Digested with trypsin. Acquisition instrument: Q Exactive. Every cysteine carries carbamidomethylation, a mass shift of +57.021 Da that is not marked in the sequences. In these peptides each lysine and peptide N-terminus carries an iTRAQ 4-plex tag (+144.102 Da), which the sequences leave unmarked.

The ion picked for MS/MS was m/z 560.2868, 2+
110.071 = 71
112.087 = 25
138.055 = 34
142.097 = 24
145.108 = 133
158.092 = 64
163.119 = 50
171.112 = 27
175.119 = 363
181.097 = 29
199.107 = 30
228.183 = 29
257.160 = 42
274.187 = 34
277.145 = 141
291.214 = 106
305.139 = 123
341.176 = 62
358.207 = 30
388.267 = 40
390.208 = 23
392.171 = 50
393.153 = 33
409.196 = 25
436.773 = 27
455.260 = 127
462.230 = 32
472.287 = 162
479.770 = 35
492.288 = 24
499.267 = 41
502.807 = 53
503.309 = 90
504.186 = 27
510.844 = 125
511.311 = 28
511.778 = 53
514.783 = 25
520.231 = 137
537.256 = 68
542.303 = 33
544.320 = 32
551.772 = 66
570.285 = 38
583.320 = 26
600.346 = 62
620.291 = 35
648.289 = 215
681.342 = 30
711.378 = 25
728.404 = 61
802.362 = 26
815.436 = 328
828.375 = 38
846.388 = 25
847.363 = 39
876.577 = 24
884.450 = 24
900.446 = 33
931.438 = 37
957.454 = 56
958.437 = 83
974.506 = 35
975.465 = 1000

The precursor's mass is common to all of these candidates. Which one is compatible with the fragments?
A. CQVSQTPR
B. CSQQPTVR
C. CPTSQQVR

Answer: B
Series b and y, matched ions: 3 for A, 11 for B and 5 for C.

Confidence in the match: 99%
Interpreted peaks: 175.12 [y1] | 815.44 [y7] | 648.29 [b4] | 472.29 [y4] | 277.15 [a1] | 520.23 [b3] | 145.11 [intact tag] | 455.26 [y4-NH3] | 305.14 [b1] | 551.77 [precursor-NH3++] | 158.09 [y1-NH3] | 600.35 [y5] | 728.40 [y6] | 392.17 [b2] | 257.16 [y2-NH3] | 828.38 [b6-H2O] | 620.29 [a4] | 274.19 [y2] | 199.11 [internal PT] | 358.21 [y3-NH3] | 181.10 [internal PT-H2O] | 171.11 [internal PT-CO] | 583.32 [y5-NH3] | 711.38 [y6-NH3] | 846.39 [b6] | 112.09 [imm R-NH3]